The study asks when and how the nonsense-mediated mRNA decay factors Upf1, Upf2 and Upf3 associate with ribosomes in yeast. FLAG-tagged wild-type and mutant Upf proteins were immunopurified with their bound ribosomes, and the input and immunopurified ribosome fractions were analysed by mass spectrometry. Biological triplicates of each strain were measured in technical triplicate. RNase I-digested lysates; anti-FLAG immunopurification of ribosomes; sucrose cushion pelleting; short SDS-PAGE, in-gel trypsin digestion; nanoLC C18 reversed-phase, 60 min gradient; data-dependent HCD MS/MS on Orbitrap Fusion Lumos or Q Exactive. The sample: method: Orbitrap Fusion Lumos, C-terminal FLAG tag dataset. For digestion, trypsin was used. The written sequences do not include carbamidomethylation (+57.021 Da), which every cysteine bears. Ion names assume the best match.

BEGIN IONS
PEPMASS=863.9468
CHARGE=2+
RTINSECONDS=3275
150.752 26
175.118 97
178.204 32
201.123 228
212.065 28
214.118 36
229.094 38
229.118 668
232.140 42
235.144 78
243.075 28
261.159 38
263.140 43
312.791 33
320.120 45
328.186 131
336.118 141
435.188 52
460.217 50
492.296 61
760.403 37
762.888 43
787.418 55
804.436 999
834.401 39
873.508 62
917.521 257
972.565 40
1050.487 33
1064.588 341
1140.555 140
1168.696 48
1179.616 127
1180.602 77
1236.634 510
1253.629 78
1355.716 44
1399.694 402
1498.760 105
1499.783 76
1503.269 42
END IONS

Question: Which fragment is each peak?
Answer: {"175.118": "y1", "201.123": "a2", "229.118": "b2", "232.140": "y2", "235.144": "VY-CO internal", "261.159": "FL internal", "263.140": "VY internal", "328.186": "b3", "336.118": "YGD internal", "435.188": "VYGD internal", "460.217": "PTNF internal", "492.296": "y4", "787.418": "y7-NH3", "804.436": "y7", "917.521": "y8", "1064.588": "y9", "1179.616": "y10", "1236.634": "y11", "1399.694": "y12", "1498.760": "y13"}

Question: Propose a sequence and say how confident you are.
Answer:
1. VEVYGDFLPTNFLGR (0.99)

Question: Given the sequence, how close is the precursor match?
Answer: Calculation gives m/z 863.9436, hence an error of +3.7 ppm.

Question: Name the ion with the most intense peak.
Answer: For m/z 804.436, the assignment is y7: the last 7 residues (PTNFLGR), charge 1+.

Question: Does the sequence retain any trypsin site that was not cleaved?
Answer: The peptide contains none.

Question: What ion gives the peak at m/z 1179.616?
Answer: m/z 1179.616 is due to y10, that is, the last 10 residues (DFLPTNFLGR), charge 1+.